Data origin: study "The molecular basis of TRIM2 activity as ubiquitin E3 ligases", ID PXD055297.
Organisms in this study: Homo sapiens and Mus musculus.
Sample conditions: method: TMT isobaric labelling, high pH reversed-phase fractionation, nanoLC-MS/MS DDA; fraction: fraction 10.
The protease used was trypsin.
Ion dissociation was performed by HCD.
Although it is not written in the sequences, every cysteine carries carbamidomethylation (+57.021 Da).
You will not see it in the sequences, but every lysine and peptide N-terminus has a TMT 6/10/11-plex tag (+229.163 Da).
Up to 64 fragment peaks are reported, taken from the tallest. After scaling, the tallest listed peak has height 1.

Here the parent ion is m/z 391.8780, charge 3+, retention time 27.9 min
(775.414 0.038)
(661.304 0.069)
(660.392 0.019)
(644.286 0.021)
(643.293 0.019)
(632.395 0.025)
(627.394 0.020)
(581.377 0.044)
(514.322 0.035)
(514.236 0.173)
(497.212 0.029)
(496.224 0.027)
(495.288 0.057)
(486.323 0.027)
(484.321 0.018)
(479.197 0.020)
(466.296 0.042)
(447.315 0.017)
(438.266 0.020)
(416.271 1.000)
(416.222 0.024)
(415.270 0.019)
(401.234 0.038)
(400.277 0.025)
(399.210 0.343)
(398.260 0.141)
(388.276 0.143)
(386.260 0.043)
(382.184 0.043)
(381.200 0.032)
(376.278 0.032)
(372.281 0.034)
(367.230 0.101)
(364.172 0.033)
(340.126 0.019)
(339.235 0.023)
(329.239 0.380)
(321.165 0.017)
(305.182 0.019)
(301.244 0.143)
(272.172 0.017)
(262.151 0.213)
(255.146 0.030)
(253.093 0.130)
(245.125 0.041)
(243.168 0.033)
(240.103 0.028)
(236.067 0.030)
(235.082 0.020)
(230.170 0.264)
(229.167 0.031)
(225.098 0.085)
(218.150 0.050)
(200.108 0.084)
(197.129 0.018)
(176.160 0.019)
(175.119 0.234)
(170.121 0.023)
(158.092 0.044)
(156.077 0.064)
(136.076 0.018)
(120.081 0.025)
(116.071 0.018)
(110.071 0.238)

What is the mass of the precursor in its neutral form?
Take the m/z, subtract 1.00728, multiply what remains by 3, and you get 1172.612 Da.

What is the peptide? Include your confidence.
1) VSPFDHSR | confident

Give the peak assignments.
110.071 = imm(H) | 120.081 = imm(F) | 158.092 = y1-NH3 | 175.119 = y1 | 200.108 = y3 2+ | 225.098 = internal-HS | 230.170 = intact tag | 245.125 = y2-NH3 | 253.093 = internal-DH | 262.151 = y2 | 301.244 = a1 | 329.239 = b1 | 340.126 = internal-DHS | 381.200 = y3-H2O | 382.184 = y3-NH3 | 388.276 = a2 | 398.260 = b2-H2O | 399.210 = y3 | 416.271 = b2 | 496.224 = y4-H2O | 497.212 = y4-NH3 | 514.236 = y4 | 632.395 = a4 | 643.293 = y5-H2O | 660.392 = b4 | 661.304 = y5 | 775.414 = b5

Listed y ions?
y1, y2, y3, y4 and y5.

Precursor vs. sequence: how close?
The calculated m/z equals 391.8786; accordingly, the error equals -1.7 ppm.